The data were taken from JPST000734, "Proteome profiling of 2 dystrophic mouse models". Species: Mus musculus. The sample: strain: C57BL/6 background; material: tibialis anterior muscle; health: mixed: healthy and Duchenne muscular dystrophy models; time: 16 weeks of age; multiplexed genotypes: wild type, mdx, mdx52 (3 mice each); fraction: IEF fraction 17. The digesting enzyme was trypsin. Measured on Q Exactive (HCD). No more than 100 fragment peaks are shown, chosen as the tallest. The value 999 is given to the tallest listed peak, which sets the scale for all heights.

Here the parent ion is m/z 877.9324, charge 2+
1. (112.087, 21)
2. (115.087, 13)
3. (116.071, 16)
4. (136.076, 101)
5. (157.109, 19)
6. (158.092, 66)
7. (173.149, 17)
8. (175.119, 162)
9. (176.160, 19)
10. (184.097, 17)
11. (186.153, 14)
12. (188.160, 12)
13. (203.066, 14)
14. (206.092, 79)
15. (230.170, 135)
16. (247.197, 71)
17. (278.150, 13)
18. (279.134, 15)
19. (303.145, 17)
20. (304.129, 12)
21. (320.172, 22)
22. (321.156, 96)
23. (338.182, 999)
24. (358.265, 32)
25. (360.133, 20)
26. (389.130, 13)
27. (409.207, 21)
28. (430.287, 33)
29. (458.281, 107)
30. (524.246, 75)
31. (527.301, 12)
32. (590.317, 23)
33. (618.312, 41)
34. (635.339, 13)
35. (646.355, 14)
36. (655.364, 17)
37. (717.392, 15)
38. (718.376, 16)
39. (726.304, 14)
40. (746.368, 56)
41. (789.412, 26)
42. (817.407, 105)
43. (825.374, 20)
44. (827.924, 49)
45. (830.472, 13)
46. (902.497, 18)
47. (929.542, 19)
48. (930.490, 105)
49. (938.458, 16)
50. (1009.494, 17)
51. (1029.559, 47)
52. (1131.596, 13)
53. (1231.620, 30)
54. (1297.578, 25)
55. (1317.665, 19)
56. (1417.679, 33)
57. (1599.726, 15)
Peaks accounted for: y1 at 175.119 | y2 at 338.182 | y4 at 524.246 | y6 at 726.304 | y7 at 825.374 | y8 at 938.458 | y9 at 1009.494 | y11 at 1297.578 | b1 at 458.281 | b2 at 618.312 | b3 at 746.368 | b4 at 817.407 | b5 at 930.490 | b6 at 1029.559 | b8 at 1231.620 | b10 at 1417.679 | y1-18 at 157.109 | y1-17 at 158.092 | y2-18 at 320.172 | y2-17 at 321.156 | a1 at 430.287 | a2 at 590.317 | a3 at 718.376 | a4 at 789.412 | a5 at 902.497 | internal SD at 203.066 | internal C(cam)QA at 360.133 | internal SDAD at 389.130 | immonium R-17 at 112.087 | immonium Y at 136.076 | tag ion at 230.170
Sequence: (tmt)-K(succ)C(cam)QALVSDADYR
Certainty: high
Molecular formula: C71[13C]4H120N19[15N]O26S
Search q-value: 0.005
Protein: Nebulin (Neb, A0A571BF58)
Residues whose order the peaks leave open: S7-D8, A9-D10